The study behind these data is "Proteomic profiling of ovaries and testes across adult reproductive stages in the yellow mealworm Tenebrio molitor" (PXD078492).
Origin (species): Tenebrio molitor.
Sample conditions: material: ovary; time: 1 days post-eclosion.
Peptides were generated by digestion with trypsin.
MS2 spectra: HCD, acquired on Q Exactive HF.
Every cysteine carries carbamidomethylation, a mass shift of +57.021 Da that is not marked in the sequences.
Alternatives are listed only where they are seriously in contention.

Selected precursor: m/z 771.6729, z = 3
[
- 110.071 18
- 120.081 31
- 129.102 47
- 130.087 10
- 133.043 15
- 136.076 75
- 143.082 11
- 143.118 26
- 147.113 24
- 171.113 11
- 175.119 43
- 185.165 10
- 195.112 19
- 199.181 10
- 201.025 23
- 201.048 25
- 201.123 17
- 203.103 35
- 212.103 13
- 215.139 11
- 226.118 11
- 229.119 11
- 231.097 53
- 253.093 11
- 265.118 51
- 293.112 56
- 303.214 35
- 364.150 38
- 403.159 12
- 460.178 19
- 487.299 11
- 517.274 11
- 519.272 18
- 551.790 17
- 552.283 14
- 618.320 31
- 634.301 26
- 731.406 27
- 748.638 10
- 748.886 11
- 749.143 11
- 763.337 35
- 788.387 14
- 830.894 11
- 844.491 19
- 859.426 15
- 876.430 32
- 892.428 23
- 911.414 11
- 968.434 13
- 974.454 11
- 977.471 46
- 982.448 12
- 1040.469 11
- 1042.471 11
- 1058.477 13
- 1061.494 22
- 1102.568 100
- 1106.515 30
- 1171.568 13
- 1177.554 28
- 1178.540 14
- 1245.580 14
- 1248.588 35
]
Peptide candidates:
  TEFDCGGGNCIPLSQVCDKR (fairly confident, 90%)
Mods: only the fixed ones
Formula: C93H149N29O34S3
Theoretical neutral mass: 2311.9984 Da
Explained intensity: 25%
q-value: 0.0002
Protein: PH domain-containing protein (GEV33_004640, A0A8J6HR49)
Location: 280-299
Residues whose order the peaks leave open: T1-E2, D4-C5, G6-I11, P12-L13, S14-D18
Annotated peaks: 120.081 [imm F] | 133.043 [imm C(cam)] | 175.119 [y1] | 203.103 [a2] | 231.097 [b2] | 303.214 [y2] | 551.790 [y9²⁺] | 830.894 [y15²⁺] | 892.428 [y7] | 968.434 [y17²⁺] | 1102.568 [y9]